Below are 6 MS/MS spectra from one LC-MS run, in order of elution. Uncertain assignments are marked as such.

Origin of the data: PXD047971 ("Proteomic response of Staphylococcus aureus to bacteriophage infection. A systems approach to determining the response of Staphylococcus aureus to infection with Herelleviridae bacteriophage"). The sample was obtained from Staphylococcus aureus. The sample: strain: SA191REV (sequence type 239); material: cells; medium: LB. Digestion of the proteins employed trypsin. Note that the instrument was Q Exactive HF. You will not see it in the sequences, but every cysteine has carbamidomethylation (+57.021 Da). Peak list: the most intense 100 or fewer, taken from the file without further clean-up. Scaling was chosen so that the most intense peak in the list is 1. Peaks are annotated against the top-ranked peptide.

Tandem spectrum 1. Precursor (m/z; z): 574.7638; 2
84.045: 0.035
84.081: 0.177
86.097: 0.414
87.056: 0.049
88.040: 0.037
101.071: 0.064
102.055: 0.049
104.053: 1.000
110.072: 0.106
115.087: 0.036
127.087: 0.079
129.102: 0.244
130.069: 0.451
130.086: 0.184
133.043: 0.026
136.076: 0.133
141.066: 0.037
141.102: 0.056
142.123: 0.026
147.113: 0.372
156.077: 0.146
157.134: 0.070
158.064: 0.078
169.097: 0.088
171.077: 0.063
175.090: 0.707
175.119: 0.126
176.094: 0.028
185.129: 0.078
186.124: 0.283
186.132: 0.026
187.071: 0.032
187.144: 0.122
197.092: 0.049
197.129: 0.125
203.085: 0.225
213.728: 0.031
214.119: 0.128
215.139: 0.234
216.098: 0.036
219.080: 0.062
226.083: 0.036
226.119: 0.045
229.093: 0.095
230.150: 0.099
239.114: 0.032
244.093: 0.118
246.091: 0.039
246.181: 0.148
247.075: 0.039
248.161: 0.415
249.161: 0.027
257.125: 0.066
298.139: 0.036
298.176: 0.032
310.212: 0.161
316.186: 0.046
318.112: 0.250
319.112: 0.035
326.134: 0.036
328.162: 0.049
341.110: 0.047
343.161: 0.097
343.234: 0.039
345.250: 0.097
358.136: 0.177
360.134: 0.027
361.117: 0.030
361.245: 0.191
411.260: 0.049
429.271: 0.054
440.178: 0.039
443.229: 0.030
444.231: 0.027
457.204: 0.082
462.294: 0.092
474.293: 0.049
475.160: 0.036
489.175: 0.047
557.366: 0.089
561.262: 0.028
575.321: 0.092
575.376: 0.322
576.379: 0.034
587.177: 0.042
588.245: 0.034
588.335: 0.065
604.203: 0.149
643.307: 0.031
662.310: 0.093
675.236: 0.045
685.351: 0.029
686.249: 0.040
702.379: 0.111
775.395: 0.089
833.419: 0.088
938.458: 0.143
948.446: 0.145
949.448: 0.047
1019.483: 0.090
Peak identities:
ion	m/z
y1 +H	156.077
y2 +T	257.125
y3 +A	328.162
y6 +SDI	643.307
b2 +VN	214.119
b3 +E	343.161
y2-H2O	239.114
b2-NH3	197.092
b3-NH3	326.134
a2	186.124
Imm-E-H2O	84.045
Imm-L/I	86.097
Imm-N	87.056
Imm-D	88.040
Imm-E	102.055
Imm-H	110.072
Imm-Y	136.076
Candidates, best first:
#1 VNEYSDIATH - fair, 70%
#2 none of these - speculative, 30%
Precursor neutral mass: 1147.513 Da

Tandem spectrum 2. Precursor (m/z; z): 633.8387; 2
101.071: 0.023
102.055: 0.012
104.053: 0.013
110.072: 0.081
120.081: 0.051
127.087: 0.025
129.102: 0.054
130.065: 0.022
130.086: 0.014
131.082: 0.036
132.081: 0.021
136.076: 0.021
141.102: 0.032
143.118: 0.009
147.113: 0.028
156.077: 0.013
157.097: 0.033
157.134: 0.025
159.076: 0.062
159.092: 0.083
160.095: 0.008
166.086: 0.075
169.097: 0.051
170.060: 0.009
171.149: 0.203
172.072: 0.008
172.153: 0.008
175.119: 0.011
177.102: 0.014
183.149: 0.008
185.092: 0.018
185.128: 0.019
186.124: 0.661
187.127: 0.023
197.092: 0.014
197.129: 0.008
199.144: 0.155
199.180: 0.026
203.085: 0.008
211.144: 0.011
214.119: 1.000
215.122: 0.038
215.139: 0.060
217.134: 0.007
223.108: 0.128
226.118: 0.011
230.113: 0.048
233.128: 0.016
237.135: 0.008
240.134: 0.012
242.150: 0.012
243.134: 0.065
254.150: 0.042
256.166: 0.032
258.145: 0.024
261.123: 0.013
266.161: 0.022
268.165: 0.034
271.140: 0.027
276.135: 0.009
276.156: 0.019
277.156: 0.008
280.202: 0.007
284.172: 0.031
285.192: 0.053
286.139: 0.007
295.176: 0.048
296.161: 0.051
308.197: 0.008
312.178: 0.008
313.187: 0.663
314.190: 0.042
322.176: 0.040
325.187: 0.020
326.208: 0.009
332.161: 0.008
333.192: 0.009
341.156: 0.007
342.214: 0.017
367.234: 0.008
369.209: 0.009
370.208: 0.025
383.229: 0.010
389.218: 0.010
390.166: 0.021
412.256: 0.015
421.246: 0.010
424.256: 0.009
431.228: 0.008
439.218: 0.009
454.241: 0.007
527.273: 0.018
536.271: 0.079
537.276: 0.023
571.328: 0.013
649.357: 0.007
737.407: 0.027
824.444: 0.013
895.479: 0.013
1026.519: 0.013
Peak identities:
ion	m/z
y1 +K	147.113
y2 +E	276.156
y3 +Y	439.218
y4 +P	536.271
y5 +I	649.357
b2 +SA	159.076
b3 +A	230.113
y1-H2O	129.102
y1-NH3	130.086
y2-H2O	258.145
a2	131.082
Imm-Q	101.071
Imm-E	102.055
Imm-F	120.081
Imm-Y	136.076
y4 13C	537.276
Candidates, best first:
#1 SAAIQFIPYEK - fair, 65%
#2 none of these - speculative, 35%
Precursor neutral mass: 1265.663 Da

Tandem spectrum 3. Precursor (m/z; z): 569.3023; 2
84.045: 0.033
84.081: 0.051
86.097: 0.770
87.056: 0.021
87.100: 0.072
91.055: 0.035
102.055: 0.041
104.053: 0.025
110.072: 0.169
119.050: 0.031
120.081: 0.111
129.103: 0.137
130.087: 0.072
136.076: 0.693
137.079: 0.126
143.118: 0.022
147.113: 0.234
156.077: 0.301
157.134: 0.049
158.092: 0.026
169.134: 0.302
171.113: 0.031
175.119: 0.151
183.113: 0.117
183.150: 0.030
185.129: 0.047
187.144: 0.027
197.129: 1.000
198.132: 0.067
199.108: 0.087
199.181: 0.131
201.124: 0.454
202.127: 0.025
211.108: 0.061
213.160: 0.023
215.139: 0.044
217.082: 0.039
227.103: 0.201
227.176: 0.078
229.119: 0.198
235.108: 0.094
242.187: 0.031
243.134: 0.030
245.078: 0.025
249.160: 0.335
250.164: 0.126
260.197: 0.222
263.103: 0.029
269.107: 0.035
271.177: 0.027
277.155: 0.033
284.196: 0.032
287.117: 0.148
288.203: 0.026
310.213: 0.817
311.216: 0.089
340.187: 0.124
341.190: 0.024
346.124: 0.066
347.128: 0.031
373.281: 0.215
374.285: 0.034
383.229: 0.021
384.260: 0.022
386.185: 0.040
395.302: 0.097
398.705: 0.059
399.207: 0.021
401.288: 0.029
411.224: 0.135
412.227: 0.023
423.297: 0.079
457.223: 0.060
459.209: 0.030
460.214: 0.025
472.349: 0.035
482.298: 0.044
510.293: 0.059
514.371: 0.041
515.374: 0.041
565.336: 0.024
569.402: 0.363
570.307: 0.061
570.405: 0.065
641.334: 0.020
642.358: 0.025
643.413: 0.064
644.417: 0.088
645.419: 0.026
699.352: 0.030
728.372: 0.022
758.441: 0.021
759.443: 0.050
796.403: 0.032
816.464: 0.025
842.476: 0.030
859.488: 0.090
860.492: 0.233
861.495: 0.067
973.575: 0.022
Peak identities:
ion	m/z
y1 +H	156.077
y2 +M	287.117
y3 +V	386.185
y4 +A	457.223
y6 +EI	699.352
y7 +P	796.403
y7^2	398.705
b2 +EV	229.119
y2-H2O	269.107
b2-H2O	211.108
a1	102.055
a2	201.124
IAV internal	284.196
VLP internal	310.213
LPE internal	340.187
PEIA internal	411.224
PEIAV internal	510.293
PEIAVM internal	641.334
Imm-E-H2O	84.045
Imm-L/I	86.097
Imm-M	104.053
Imm-H	110.072
Imm-L/I 13C	87.100
a2 13C	202.127
VLP internal 13C	311.216
LPE internal 13C	341.190
y7^2 13C	399.207
PEIA internal 13C	412.227
Candidates, best first:
#1 EVLPEIAVMH - good, 85%
#2 none of these - speculative, 15%
Modified residues: none; Precursor neutral mass: 1136.590 Da

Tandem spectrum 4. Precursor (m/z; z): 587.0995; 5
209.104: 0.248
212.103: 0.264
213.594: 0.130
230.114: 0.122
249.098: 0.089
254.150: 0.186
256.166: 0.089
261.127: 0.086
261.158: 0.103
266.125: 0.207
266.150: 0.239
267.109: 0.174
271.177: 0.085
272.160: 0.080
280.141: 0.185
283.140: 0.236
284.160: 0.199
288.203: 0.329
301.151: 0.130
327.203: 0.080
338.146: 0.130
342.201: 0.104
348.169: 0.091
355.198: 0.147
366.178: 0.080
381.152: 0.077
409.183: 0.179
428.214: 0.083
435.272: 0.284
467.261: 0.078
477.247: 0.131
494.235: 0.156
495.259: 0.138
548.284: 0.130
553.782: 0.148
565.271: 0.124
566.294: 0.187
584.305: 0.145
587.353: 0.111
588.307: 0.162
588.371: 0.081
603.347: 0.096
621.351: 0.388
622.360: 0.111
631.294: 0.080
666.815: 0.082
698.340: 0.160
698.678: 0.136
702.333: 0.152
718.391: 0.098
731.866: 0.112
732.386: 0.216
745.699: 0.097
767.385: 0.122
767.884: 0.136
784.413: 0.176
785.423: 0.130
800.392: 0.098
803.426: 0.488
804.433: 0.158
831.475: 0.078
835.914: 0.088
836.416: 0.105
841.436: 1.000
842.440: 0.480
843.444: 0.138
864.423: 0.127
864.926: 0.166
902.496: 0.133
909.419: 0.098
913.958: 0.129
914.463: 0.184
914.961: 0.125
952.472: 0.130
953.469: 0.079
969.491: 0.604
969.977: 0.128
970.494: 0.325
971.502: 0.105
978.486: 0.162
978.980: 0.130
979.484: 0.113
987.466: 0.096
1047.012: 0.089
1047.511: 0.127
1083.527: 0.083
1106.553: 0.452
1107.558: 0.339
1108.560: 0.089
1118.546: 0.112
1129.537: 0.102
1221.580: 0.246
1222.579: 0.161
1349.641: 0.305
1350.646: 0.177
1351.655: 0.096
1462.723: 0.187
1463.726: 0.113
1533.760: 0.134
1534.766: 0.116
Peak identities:
ion	m/z
y2 +LR	288.203
y3 +F	435.272
y4 +W	621.351
y5 +Y	784.413
y6 +G	841.436
y7 +Q	969.491
y8 +H	1106.553
y8^2	553.782
y9 +D	1221.580
y10 +Q	1349.641
y11 +I	1462.723
y11^2	731.866
y12 +A	1533.760
y12^2	767.385
y13^2 +H	835.914
y14^2 +G	864.423
y15^2 +V	913.958
y16^2 +E	978.486
y17^2 +H	1047.012
y17^3	698.340
y19^3 +AA	745.699
b3 +PSV	284.160
b4 +A	355.198
b7 +GTA	584.305
y2-NH3	271.177
y7-NH3	952.472
y10-NH3^2	666.815
b3-H2O	266.150
b6-H2O	495.259
b7-H2O	566.294
a3	256.166
a4	327.203
AH internal	209.104
AGT-H2O internal	212.103
AGT internal	230.114
HE-H2O internal	249.098
FL internal	261.158
HQ internal	266.125
HE internal	267.109
AAH internal	280.141
AGTA internal	301.151
AHE internal	338.146
HEV-H2O internal	348.169
HEV internal	366.178
QDH internal	381.152
AAHE internal	409.183
AIQD internal	428.214
IQDH internal	494.235
y4 13C	622.360
y17^3 13C	698.678
y12^2 13C	767.884
y5 13C	785.423
y13^2 13C	836.416
y6 13C	842.440
y6 13C2	843.444
y14^2 13C	864.926
y15^2 13C	914.463
y15^2 13C2	914.961
y7-NH3 13C	953.469
y7 13C	970.494
y7 13C2	971.502
y16^2 13C	978.980
y16^2 13C2	979.484
y17^2 13C	1047.511
y8 13C	1107.558
y8 13C2	1108.560
y9 13C	1222.579
y10 13C	1350.646
y10 13C2	1351.655
y11 13C	1463.726
y12 13C	1534.766
Candidates, best first:
#1 PSVAGTAIAAHEVGHAIQDHQGYWFLR - firm, 99%
Modified residues: none; Precursor neutral mass: 2930.461 Da

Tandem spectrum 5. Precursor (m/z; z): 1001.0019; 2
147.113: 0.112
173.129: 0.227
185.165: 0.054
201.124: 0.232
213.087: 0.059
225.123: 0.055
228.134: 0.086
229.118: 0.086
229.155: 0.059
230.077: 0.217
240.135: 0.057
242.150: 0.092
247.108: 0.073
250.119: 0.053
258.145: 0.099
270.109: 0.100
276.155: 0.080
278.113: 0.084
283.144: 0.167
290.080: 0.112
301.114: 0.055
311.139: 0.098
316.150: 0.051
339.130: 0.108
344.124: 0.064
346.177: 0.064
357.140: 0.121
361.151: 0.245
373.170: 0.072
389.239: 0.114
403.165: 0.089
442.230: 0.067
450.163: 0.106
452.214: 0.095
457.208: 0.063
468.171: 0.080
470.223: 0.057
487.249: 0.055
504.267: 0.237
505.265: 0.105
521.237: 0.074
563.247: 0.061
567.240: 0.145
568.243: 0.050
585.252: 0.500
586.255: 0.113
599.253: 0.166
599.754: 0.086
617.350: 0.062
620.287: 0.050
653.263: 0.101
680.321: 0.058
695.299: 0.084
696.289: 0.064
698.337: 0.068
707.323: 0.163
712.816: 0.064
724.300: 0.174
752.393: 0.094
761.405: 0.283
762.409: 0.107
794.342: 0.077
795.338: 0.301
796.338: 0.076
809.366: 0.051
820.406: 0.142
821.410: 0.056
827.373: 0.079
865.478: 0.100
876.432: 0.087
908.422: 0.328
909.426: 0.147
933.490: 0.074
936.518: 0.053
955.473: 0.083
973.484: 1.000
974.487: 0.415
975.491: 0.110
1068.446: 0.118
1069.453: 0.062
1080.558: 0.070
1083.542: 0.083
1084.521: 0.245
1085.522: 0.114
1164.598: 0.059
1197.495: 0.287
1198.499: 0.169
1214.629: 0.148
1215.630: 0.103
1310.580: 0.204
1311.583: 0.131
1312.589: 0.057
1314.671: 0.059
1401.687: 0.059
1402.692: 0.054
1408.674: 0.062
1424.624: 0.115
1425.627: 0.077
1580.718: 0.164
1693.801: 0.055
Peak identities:
ion	m/z
y1 +K	147.113
y5	620.287
y6 +S	707.323
y7 +L	820.406
y8 +I	933.490
y9 +F	1080.558
y11 +SF	1314.671
y12 +S	1401.687
b2 +SL	201.124
y4-H2O	487.249
a2	173.129
y7 13C	821.410
y12 13C	1402.692
Candidates, best first:
#1 SLVGNQSSFFILSDEQTK as its M+1 isotope - good, 85%
#2 none of these - speculative, 15%
Modified residues: none; Precursor neutral mass: 1999.989 Da (M+1 peak)

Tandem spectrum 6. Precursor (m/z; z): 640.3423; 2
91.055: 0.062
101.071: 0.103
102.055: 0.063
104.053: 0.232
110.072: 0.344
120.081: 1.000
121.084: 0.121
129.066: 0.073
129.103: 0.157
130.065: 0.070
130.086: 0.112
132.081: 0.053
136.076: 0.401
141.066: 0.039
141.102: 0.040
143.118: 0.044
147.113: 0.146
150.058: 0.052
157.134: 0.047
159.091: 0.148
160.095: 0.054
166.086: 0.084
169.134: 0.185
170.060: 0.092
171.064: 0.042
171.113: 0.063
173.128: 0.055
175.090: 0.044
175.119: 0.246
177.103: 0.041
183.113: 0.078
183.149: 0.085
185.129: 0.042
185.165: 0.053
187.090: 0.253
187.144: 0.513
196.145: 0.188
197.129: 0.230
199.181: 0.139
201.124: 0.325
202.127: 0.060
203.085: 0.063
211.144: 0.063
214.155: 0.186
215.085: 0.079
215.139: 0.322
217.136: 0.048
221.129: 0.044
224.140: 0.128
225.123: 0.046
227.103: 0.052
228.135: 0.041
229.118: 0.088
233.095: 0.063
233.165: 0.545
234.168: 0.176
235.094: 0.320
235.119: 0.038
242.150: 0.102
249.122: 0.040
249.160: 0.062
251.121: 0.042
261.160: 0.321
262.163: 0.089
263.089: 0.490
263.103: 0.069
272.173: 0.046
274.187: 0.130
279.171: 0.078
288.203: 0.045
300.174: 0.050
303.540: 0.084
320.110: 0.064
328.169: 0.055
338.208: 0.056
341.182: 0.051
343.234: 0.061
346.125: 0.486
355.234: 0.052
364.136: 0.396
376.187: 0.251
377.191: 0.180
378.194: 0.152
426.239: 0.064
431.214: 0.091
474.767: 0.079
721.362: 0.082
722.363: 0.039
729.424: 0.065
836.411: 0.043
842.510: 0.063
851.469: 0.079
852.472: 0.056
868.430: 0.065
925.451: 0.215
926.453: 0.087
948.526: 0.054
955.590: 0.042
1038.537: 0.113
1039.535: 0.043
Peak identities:
ion	m/z
y1 +R	175.119
y2 +V	274.187
y6	721.362
y7 +F	868.430
y8 +G	925.451
y9 +I	1038.537
b2 +QL	242.150
b3 +I	355.234
b2-H2O	224.140
b2-NH3	225.123
b3-NH3	338.208
a1	101.071
a2	214.155
FEV internal	376.187
Imm-E	102.055
Imm-F	120.081
Imm-F 13C	121.084
y6 13C	722.363
y8 13C	926.453
y9 13C	1039.535
Candidates, best first:
#1 QLIGFGNFEVR - good, 85%
#2 none of these - speculative, 15%
Modified residues: none; From protein: DNA-binding protein HU (hup, Q99U17); Residues: 43-53; Species: Staphylococcus aureus; Precursor neutral mass: 1278.670 Da